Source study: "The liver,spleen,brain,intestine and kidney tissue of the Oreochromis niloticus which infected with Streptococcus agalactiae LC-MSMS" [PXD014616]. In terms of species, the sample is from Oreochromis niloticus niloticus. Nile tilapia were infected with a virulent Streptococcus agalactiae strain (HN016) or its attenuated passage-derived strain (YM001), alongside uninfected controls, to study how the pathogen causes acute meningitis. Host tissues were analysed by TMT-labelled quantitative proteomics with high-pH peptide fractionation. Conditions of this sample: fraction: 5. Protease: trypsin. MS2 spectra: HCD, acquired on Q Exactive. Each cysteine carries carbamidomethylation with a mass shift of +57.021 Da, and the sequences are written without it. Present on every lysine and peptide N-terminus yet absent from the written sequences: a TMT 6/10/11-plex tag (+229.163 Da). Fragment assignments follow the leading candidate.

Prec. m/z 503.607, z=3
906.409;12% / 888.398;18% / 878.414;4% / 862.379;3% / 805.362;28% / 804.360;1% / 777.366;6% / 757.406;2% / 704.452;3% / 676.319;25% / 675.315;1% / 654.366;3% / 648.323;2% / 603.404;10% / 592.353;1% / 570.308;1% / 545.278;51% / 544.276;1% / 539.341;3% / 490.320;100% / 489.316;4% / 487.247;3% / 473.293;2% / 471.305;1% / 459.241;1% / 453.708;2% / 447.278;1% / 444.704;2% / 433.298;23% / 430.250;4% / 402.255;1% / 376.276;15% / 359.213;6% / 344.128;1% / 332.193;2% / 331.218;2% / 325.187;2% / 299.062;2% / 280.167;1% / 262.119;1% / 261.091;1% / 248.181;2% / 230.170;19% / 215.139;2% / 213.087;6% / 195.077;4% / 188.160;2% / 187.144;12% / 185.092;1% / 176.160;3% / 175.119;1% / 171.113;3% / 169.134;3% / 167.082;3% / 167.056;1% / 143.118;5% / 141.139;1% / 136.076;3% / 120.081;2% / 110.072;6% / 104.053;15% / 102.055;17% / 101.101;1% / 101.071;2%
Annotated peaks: 102.055 is Imm-E | 104.053 is Imm-M | 143.118 is internal IG-CO | 171.113 is internal IG | 187.144 is internal TI-CO | 215.139 is internal TI | 230.170 is tag ion | 261.091 is internal ME | 331.218 is a1 | 359.213 is b1 | 376.276 is y1 | 402.255 is a2 | 430.250 is b2 | 433.298 is y2 | 473.293 is y3-NH3 | 490.320 is y3 | 545.278 is b3 | 603.404 is y4 | 648.323 is a4 | 676.319 is b4 | 704.452 is y5 | 777.366 is a5 | 805.362 is b5 | 878.414 is a6 | 888.398 is b6-H2O | 906.409 is b6
Candidate peptides:
#1 EADMETIGGK 99%
PTMs: only the fixed ones
Molecular formula: C58[13C]8H111N13[15N]2O22S
Intensity explained: 82%
Bond coverage: 9 of 9
Protein match: Fatty acid-binding protein, liver-type (FABP6, I3JR85)
Residues the ladder does not order: none